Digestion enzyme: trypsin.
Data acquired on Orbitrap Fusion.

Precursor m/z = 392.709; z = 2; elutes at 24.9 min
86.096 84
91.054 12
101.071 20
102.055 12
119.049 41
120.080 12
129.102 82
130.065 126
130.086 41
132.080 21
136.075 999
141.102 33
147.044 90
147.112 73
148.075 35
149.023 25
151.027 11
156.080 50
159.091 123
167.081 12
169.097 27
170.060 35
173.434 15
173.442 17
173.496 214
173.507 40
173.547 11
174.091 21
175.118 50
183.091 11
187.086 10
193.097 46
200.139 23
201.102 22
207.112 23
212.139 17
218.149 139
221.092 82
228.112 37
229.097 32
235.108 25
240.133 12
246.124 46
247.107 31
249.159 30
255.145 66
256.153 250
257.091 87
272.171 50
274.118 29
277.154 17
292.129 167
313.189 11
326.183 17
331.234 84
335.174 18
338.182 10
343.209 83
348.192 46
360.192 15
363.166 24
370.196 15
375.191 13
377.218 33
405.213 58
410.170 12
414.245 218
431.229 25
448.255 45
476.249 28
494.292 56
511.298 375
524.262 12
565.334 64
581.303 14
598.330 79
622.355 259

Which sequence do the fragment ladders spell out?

Precursor: m/z 392.709; charge: 2+; neutral mass: 783.403 Da.

y series from the C-terminal end, starting value H2O + H+ (19.018):
y1 175.118: +156.100 = R
y2 272.171: +97.053 = P
y3 343.209: +71.038 = A
y4 414.245: +71.036 = A
y5 511.298: +97.053 = P
y6 598.330: +87.032 = S
The gap from the last y ion to the whole peptide (MH+) is 186.08, which corresponds to W

The peptide comes out as WSPAAPR, calculated mass 783.403 Da.

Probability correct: 99%
Assignments:
175.118	y1
272.171	y2
343.209	y3
414.245	y4
511.298	y5
256.153	y5²⁺
598.330	y6
274.118	b2
255.145	y2-NH3
326.183	y3-NH3
581.303	y6-NH3
246.124	a2
240.133	internal-PAA
159.091	immonium W